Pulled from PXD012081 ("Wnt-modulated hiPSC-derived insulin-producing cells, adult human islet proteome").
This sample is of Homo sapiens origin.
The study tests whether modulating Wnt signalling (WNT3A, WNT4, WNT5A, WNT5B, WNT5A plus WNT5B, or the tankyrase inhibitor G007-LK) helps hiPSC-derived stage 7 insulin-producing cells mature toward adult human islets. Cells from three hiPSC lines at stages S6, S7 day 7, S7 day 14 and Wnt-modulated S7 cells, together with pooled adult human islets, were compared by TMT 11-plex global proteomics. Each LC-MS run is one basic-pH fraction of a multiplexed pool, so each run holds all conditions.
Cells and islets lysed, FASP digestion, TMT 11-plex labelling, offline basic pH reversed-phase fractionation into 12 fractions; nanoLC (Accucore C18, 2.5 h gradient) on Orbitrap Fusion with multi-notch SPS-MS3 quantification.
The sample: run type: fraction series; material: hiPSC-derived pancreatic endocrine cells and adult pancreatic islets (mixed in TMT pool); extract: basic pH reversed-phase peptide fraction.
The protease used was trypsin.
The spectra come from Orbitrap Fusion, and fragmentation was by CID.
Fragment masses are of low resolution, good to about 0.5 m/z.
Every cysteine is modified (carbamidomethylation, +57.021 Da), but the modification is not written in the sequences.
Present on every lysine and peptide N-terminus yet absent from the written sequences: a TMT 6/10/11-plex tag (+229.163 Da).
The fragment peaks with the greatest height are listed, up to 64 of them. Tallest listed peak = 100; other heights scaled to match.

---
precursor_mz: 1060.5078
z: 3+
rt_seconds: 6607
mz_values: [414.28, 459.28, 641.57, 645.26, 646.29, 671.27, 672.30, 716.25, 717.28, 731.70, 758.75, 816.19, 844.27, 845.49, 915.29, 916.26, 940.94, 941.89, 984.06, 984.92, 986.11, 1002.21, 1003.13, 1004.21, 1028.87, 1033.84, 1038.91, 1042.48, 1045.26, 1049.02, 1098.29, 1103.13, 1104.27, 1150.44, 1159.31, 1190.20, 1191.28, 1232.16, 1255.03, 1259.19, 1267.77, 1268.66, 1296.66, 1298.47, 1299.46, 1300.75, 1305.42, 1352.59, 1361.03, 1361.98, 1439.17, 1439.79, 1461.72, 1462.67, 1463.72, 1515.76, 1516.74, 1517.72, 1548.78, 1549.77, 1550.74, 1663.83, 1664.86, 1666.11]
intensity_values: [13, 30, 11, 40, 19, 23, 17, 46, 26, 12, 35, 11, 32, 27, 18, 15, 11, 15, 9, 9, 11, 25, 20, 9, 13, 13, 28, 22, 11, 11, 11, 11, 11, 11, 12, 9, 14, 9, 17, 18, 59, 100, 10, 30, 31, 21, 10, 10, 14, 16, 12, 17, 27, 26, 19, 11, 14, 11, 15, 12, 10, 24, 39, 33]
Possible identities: {"IAPCPSQ(+0.98)DSLYSDPLDSTSAQAGEGVQR": "70%", "IAPCPSQDSLYSDPLDSTSAQ(+0.98)AGEGVQR": "10%", "IAPCPSQDSLYSDPLDSTSAQAGEGVQR as its M+1 isotope": "5%"}
Protein match: Docking protein 1 (DOK1, Q99704) | Species: Homo sapiens | Measured neutral mass: 3178.502 Da
Explained peaks, taking the likeliest candidate: 1267.77 -> b22^2, 716.25 -> y7, 645.26 -> y6, 1664.86 -> b13, 758.75 -> y15^2, 844.27 -> y8, 1299.46 -> b10, 459.28 -> y4, 1038.91 -> b17^2, 717.28 -> y7 13C, 1002.21 -> y10, 671.27 -> b4, 1003.13 -> y10 13C, 646.29 -> y6 13C, 915.29 -> y9, 1259.19 -> b22-H2O^2, 1255.03 -> y24^2, 1361.03 -> b24^2, 414.28 -> b2, 1439.17 -> b26^2, 1098.29 -> y21^2, 940.94 -> y18^2, 816.19 -> y16^2, 1515.76 -> y15, 1305.42 -> y13, 1296.66 -> b23^2